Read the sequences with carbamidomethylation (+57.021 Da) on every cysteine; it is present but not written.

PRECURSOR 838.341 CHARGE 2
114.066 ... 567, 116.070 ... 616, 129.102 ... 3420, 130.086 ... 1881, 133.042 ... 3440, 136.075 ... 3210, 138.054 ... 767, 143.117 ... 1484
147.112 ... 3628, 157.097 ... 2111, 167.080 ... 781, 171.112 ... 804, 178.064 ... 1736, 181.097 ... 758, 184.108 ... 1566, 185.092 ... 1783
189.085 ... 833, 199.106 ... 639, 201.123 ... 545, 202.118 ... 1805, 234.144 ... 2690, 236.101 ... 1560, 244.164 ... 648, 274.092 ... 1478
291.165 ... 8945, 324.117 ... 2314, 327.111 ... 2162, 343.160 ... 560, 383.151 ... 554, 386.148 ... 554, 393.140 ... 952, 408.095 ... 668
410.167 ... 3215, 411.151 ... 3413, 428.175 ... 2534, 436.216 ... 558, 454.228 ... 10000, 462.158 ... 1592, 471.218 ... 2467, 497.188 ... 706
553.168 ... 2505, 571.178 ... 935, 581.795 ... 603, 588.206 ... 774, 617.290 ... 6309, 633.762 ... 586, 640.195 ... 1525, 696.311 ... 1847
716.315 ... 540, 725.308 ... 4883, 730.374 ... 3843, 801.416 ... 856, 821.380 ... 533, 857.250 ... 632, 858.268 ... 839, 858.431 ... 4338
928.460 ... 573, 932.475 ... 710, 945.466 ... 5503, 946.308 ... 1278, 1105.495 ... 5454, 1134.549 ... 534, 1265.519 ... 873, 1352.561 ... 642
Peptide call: (-17.03)-QDPSCCSGALYYGSK (confidence 99%)
PTMs: cyclisation to pyroglutamate on the N-terminus; Formula: C70H102N18O26S2; Organism: Homo sapiens
Ion assignments:
114.066 ... 567 <n/a>, 116.070 ... 616 <n/a>, 129.102 ... 3420 <y_1-H2O>, 130.086 ... 1881 <y_1-NH3>, 133.042 ... 3440 <C(cam) immonium>, 136.075 ... 3210 <Y immonium>, 138.054 ... 767 <n/a>, 143.117 ... 1484 <n/a>
147.112 ... 3628 <y_1>, 157.097 ... 2111 <internal PS-CO>, 167.080 ... 781 <internal PS-H2O>, 171.112 ... 804 <n/a>, 178.064 ... 1736 <n/a>, 181.097 ... 758 <n/a>, 184.108 ... 1566 <n/a>, 185.092 ... 1783 <internal PS>
189.085 ... 833 <n/a>, 199.106 ... 639 <n/a>, 201.123 ... 545 <n/a>, 202.118 ... 1805 <n/a>, 234.144 ... 2690 <y_2>, 236.101 ... 1560 <n/a>, 244.164 ... 648 <n/a>, 274.092 ... 1478 <n/a>
291.165 ... 8945 <y_3>, 324.117 ... 2314 <b_3>, 327.111 ... 2162 <n/a>, 343.160 ... 560 <n/a>, 383.151 ... 554 <n/a>, 386.148 ... 554 <n/a>, 393.140 ... 952 <b_4-H2O>, 408.095 ... 668 <n/a>
410.167 ... 3215 <n/a>, 411.151 ... 3413 <b_4>, 428.175 ... 2534 <n/a>, 436.216 ... 558 <y_4-H2O>, 454.228 ... 10000 <y_4>, 462.158 ... 1592 <n/a>, 471.218 ... 2467 <n/a>, 497.188 ... 706 <n/a>
553.168 ... 2505 <b_5-H2O>, 571.178 ... 935 <b_5>, 581.795 ... 603 <n/a>, 588.206 ... 774 <n/a>, 617.290 ... 6309 <y_5>, 633.762 ... 586 <n/a>, 640.195 ... 1525 <n/a>, 696.311 ... 1847 <n/a>
716.315 ... 540 <n/a>, 725.308 ... 4883 <y_13^2>, 730.374 ... 3843 <y_6>, 801.416 ... 856 <y_7>, 821.380 ... 533 <n/a>, 857.250 ... 632 <b_8-H2O>, 858.268 ... 839 <n/a>, 858.431 ... 4338 <y_8>
928.460 ... 573 <n/a>, 932.475 ... 710 <n/a>, 945.466 ... 5503 <y_9>, 946.308 ... 1278 <b_9>, 1105.495 ... 5454 <y_10>, 1134.549 ... 534 <n/a>, 1265.519 ... 873 <y_11>, 1352.561 ... 642 <y_12>

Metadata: Source species: Homo sapiens. Conditions of this sample: material: urine; clinical group: healthy; extract: protein fraction (ultrafiltration retentate, digested); fraction: fraction 3-5; method: LC-MS/MS, Q Exactive. Fragmented using HCD.